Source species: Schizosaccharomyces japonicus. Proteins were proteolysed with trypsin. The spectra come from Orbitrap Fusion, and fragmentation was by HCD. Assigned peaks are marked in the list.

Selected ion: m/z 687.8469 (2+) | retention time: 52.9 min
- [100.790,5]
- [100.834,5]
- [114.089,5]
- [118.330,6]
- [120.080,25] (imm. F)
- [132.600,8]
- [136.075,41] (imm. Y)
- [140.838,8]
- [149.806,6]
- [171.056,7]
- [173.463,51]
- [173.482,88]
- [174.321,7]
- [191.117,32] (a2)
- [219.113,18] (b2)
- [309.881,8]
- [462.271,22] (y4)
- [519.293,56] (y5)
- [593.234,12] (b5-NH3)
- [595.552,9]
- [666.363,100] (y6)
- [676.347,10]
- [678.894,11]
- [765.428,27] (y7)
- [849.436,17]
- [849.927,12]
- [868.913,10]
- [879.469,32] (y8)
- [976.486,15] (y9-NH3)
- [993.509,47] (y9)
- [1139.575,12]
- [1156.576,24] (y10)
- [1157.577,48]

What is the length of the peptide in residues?
12 residues.

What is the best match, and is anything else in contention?
AFYNNVFGPFAK (high)